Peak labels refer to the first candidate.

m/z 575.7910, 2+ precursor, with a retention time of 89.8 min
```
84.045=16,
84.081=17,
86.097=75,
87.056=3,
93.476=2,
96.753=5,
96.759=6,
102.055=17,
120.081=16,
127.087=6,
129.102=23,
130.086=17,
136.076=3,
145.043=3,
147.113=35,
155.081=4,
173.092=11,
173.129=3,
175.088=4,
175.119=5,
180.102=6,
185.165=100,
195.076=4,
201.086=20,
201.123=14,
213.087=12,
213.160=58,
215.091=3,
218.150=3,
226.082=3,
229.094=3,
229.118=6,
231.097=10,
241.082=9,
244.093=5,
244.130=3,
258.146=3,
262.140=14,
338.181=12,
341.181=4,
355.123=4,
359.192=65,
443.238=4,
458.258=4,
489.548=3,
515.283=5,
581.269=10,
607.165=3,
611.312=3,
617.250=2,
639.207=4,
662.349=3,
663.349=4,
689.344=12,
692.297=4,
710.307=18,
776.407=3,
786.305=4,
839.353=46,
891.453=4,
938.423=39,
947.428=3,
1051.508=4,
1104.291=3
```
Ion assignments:
- 175.119: y1 +R
- 338.181: y2 +Y
- 581.269: y4 +NE
- 710.307: y5 +E
- 839.353: y6 +E
- 938.423: y7 +V
- 1051.508: y8 +L
- 213.160: b2 +VL
- 692.297: y5-H2O
- 185.165: a2
- 201.123: internal VE-CO
- 226.082: internal EN-H2O
- 229.118: internal VE
- 244.093: internal EN
- 84.045: imm(E-H2O)
- 86.097: imm(L/I)
- 87.056: imm(N)
- 102.055: imm(E)
- 136.076: imm(Y)
Peptide: VLVEENEYR (99%)
Mods: none
Elemental formula: C50H79N13O18
Calculated mass: 1149.5666 Da
Precursor mass error: +0.7 ppm
From protein: Clathrin heavy chain (TRIADDRAFT_51044, B3SAN9)
Location: 961-969
Observed mass: 1149.567 Da

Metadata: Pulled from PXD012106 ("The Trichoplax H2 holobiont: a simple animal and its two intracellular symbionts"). Sample species: Trichoplax sp. H2. The sample: material: whole animals. Digest: trypsin. The mass spectrometer used was Q Exactive, with HCD as the fragmentation method.